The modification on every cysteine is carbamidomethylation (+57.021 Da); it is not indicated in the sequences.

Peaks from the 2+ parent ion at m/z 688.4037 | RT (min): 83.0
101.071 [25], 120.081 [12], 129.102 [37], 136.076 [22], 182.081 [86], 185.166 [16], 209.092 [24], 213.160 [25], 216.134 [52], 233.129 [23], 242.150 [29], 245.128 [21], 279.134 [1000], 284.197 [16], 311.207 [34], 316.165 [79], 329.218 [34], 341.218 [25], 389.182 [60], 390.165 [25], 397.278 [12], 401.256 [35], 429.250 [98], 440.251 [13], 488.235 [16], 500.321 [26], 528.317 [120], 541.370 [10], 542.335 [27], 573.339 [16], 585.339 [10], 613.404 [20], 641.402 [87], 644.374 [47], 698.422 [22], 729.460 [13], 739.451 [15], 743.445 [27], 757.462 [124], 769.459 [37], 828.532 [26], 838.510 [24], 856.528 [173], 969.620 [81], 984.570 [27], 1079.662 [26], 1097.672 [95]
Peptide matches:
  SKLPFALVIQPY (0.99)
Formula: C68H106N14O16
Calculated mass: 1374.7911 Da
Error: +1.3 ppm
Intensity explained: 87%
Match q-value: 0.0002
Protein: Protein transport protein SEC24 (SMACR_03493, A0A8S8ZGI0)
Protein positions: 236-247
Species: Sordaria macrospora
Neutral mass: 1374.793 Da
Termini: one end was not made by the enzyme
Fragment annotation:
| m/z | ion |
|---|---|
| 101.071 | immonium Q |
| 120.081 | immonium F |
| 136.076 | immonium Y |
| 182.081 | y1 |
| 185.166 | int LV-CO |
| 213.160 | int LV |
| 216.134 | b2 |
| 242.150 | int IQ |
| 245.128 | int PF |
| 279.134 | y2 |
| 284.197 | int ALV |
| 311.207 | b3-H2O |
| 316.165 | int PFA |
| 329.218 | b3 |
| 341.218 | int VIQ |
| 389.182 | y3-H2O |
| 390.165 | y3-NH3 |
| 397.278 | int ALVI |
| 429.250 | int LPFA |
| 528.317 | int PFALV |
| 573.339 | b5 |
| 641.402 | int PFALVI |
| 644.374 | b6 |
| 739.451 | b7-H2O |
| 757.462 | b7 |
| 828.532 | a8 |
| 838.510 | b8-H2O |
| 856.528 | b8 |
| 969.620 | b9 |
| 1079.662 | b10-H2O |
| 1097.672 | b10 |

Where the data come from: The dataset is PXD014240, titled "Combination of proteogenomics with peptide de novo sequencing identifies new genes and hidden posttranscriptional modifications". Sample origin: Sordaria macrospora. The sample: strain: R19027 (wild type); genotype: wild type; genome: PRJNA391581; material: mycelium; time: 7 days; medium: BMM liquid medium; method: trypsin digestion, pH 8. The peptides come from proteins digested with trypsin.